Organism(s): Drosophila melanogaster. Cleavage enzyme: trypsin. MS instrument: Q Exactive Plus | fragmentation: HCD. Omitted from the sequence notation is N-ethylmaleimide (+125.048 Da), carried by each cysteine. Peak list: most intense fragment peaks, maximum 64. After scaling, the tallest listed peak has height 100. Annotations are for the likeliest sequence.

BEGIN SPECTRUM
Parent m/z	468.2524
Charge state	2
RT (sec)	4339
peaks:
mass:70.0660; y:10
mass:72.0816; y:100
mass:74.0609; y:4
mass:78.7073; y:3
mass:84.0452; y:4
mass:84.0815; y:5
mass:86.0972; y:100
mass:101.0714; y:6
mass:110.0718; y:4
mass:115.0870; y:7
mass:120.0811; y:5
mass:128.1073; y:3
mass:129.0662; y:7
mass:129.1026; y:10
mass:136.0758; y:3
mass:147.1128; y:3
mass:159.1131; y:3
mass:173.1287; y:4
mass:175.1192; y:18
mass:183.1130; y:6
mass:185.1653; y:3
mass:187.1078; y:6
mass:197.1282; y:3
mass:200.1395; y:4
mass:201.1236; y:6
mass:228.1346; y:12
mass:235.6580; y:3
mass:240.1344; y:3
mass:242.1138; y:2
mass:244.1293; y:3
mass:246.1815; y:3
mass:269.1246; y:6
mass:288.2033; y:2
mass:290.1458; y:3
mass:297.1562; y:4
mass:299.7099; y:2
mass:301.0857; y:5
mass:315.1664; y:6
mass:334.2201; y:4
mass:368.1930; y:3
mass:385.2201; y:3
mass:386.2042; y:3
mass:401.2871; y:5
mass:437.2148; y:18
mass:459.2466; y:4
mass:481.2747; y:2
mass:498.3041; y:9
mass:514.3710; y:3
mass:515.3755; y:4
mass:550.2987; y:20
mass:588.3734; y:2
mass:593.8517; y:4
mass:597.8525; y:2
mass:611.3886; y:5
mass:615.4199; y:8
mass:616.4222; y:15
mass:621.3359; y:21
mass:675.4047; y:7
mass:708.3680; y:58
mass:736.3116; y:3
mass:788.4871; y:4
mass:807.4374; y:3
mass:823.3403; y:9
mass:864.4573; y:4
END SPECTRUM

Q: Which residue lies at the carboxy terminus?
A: That is arginine (R).

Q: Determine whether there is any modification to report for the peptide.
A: No, there is none to report.

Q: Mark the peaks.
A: y1 +R 175.1192, y2 +D 290.1458, y3 +F 437.2148, y4 +I 550.2987, y5 +A 621.3359, y6 +S 708.3680, y7 +V 807.4374, y8 +G 864.4573, b2 +AG 129.0662, b3 +V 228.1346, b4 +S 315.1664, b5 +A 386.2042, b4-H2O 297.1562, b5-H2O 368.1930, b6-H2O 481.2747, a2 101.0714, a3 200.1395, p-H2O^2+ 459.2466, int. VS-CO 159.1131, int. VS 187.1078, int. GVS 244.1293, V immonium 72.0816, L/I immonium 86.0972, F immonium 120.0811

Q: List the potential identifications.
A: AGVSAIFDR
Certainty: 99%
Probably mixed in: KQQILLSTQLVK (3+, m/z 466.96): y1 147.1128, y2 246.1815, b3 385.2201, b4 498.3041, y5 588.3734, b5 611.3886, y6 675.4047, y7 788.4871